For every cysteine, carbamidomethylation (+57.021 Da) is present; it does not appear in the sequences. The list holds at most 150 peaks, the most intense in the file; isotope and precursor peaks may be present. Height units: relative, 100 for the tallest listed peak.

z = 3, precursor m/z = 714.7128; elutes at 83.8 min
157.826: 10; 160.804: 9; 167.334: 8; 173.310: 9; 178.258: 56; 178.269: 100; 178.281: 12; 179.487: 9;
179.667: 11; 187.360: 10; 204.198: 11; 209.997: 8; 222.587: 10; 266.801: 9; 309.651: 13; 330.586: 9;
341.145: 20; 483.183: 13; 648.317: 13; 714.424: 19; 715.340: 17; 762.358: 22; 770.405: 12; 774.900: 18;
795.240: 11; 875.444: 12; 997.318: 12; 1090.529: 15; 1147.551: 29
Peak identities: 648.317 = y6, 762.358 = y7, 875.444 = y8, 1090.529 = y10, 1147.551 = y11
Peptide: QEAIDVLLLGNTLNSDLADK
Estimated confidence: 90%
Close rivals: nothing close
Chemical formula: C92H156N24O34
Monoisotopic mass: 2141.1216 Da
Bond coverage: 5 of 19
From protein: Synaptojanin-1 (SYNJ1, A0A096NBU6)
Observed mass: 2141.117 Da

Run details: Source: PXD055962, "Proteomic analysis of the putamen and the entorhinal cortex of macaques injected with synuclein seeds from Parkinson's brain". Conditions of this sample: organism: Papio (baboon). Digestion protease: trypsin. Measured on Orbitrap Fusion Lumos (HCD).